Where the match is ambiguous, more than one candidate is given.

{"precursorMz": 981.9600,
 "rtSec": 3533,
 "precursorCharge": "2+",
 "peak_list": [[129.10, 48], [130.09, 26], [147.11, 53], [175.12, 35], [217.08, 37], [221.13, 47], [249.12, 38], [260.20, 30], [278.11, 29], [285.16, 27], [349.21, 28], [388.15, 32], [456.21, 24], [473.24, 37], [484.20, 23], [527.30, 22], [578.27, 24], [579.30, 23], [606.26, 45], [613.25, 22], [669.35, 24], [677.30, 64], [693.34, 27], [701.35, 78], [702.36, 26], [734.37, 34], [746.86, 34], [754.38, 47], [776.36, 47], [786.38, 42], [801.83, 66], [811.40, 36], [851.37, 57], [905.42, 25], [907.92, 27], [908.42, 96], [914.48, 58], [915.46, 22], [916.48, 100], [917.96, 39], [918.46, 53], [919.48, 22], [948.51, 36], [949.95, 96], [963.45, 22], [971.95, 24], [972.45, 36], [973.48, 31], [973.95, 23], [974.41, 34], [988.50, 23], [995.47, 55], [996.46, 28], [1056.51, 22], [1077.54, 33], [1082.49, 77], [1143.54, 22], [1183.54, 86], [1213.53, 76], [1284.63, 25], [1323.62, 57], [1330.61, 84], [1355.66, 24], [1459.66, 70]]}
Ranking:
1. YNNPAM(ox)LHNIDQEM(ox)LK: 0.90
PTMs: oxidation on M6 and oxidation on M14 | Mass error: +4.0 ppm | Explained intensity: 15% | Protein: COP9 signalosome complex subunit 3 (COPS3, Q9UNS2) | Residues: 367-382 | Neutral mass: 1961.905 Da
Assignments: 147.11 y1; 260.20 y2; 1143.54 y9; 786.38 y13++; 278.11 b2; 129.10 y1-H2O; 130.09 y1-NH3; 754.38 y13-CH4SO++; 949.95 precursor-CH4SO++
Probable co-eluting peptide: SENGLEFTSSGSANTETTK (2+), giving 217.08 b2; 349.21 y3; 388.15 b4; 579.30 y5; 693.34 y6; 1082.49 y11; 1183.54 y12; 1330.61 y13; 1459.66 y14

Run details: The sample was sourced from Homo sapiens. The sample: strain: SUM159; material: cancer cells; resistance: MZ1-resistant; extract: total proteome. Digestion: trypsin. Dissociation method: HCD.